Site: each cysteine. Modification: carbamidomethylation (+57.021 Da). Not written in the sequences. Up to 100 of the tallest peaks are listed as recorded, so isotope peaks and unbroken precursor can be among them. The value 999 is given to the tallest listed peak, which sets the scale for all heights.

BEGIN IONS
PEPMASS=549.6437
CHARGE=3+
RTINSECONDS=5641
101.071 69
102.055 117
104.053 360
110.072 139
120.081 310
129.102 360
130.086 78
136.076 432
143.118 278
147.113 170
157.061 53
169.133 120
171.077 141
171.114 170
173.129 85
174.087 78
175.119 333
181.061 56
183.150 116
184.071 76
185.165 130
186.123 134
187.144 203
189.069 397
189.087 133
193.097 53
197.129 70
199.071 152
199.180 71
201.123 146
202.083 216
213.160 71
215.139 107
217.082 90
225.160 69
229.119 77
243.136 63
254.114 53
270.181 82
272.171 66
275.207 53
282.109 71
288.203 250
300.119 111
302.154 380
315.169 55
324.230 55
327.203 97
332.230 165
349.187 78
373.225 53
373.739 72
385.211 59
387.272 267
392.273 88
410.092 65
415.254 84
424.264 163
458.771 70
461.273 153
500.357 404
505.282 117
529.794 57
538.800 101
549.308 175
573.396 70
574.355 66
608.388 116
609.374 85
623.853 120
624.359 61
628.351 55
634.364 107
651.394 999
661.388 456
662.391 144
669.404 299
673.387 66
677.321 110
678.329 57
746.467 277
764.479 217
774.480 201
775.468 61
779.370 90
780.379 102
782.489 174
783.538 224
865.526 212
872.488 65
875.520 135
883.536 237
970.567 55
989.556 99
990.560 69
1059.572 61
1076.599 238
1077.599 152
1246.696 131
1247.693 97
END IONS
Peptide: MGLVGLSNTLSLEGKK
Assignment confidence: 0.99
Chemical formula: C71H127N19O23S
Theoretical neutral mass: 1645.9073 Da
Bonds covered: 13 of 15
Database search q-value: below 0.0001
From protein: Peroxisomal multifunctional enzyme type 2 (DPMN_113046, A0A9D4KHP8)
Location: 169-184
Peak labels:
661.388	y_6
189.069	b_2
302.154	b_3
129.102	y_1-18
104.053	imm. M
1076.599	y_10
774.480	y_7
147.113	y_1
332.230	y_3
461.273	y_4
1077.599	y_10 iso1
662.391	y_6 iso1
875.520	y_8
1246.696	y_12
623.853	y_12^2
102.055	imm. E
538.800	y_10^2
989.556	y_9
1247.693	y_12 iso1
327.203	internal GLVG
415.254	internal TLSL
270.181	internal GLV
130.086	y_1-17
990.560	y_9 iso1
673.387	y_13^2
574.355	y_5
1059.572	y_10-17
624.359	y_12^2 iso1
529.794	y_10-18^2
315.169	internal LSN
275.207	y_2

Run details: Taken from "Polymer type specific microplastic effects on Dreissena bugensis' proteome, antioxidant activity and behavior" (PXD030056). The sample was taken from Dreissena rostriformis bugensis. Conditions of this sample: material: digestive gland. Proteolysis: trypsin. Measurements were performed with Q Exactive HF-X as the instrument.